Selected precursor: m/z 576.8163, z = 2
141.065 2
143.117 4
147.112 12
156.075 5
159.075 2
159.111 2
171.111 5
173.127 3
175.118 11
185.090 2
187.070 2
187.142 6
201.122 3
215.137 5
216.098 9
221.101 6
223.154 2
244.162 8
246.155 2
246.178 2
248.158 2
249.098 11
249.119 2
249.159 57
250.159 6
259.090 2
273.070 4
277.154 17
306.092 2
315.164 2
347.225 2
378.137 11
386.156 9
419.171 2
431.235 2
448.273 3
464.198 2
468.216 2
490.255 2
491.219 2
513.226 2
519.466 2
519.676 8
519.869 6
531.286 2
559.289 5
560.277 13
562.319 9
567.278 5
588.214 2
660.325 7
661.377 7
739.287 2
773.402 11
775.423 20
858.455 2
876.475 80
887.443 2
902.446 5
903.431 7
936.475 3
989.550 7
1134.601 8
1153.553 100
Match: YLTNVNTTVK
P(correct): 99%
Molecular formula: C51H85N13O17; Precursor error: -0.5 ppm; Explained intensity: 40%; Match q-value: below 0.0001; Organism: Homo sapiens; Termini: one end was not made by the enzyme; Residues whose order the peaks leave open: none
Peak labels: 147.112 (y1) | 246.178 (y2) | 249.159 (a2) | 277.154 (b2) | 315.164 (internal-TNV) | 347.225 (y3) | 448.273 (y4) | 562.319 (y5) | 661.377 (y6) | 775.423 (y7) | 858.455 (y8-H2O) | 876.475 (y8) | 989.550 (y9)

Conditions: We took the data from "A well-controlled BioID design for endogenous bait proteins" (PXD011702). Organism of origin: Homo sapiens. HCT116 cells, doxorubicin 1 µM and biotin 50 µM for 24 h, RIPA lysis, streptavidin bead enrichment of biotinylated proteins, on-bead trypsin digestion, label-free LC-MS/MS on Q Exactive (HCD). Recorded for this sample: strain: HCT116; material: cells; treatment: doxorubicin and biotin; dose: doxorubicin 1 µM; biotin 50 µM; time: 24 h; medium: McCoy's 5A with dialyzed FBS; extract: streptavidin enrichment of biotinylated proteins. Digested with trypsin. The mass spectrometer used for acquisition was Q Exactive. These are deconvoluted peaks, so an ion of higher charge, the precursor included, can appear at its 1+ m/z.